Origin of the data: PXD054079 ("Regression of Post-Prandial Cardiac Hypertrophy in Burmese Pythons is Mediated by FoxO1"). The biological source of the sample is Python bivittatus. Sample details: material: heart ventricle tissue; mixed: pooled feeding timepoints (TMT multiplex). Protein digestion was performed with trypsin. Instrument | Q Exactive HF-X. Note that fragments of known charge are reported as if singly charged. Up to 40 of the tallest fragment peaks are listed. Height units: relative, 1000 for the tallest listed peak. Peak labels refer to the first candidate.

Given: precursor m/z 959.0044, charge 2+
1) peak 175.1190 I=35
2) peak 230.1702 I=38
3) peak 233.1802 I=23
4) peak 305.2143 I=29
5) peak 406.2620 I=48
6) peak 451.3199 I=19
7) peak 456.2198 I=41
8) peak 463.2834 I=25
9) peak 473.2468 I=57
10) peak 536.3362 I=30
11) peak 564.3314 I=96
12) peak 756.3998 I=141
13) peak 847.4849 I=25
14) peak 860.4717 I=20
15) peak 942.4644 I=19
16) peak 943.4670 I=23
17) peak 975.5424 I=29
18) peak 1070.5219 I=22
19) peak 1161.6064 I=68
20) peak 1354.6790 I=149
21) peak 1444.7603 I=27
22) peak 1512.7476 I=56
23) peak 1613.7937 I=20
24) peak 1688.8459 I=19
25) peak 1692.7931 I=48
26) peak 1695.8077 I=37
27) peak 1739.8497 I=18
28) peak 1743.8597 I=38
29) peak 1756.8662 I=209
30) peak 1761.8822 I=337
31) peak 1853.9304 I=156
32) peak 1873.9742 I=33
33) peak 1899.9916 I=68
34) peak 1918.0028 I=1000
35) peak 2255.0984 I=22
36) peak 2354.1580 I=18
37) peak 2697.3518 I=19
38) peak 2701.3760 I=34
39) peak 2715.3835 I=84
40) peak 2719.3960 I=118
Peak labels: y1 +R 175.1190, y4 +P(+15.99)GQ 473.2468, y7 +P(+15.99)GL 756.3998, y9 +GE 942.4644, y10 +Q 1070.5219, b1 +(+304.21)-T 406.2620, b2 +G 463.2834, b3 +T 564.3314, b6 +P(+15.99)GL 847.4849, b7 +Q 975.5424, b9 +GE 1161.6064, b12 +P(+15.99)GL 1444.7603, y4-NH3 456.2198, a3 536.3362, cleaved tag 305.2143
Possible peptides:
1. (+304.21)-TGTP(+15.99)GLQGEP(+15.99)GLP(+15.99)GQR (70%)
Observed mass: 1915.994 Da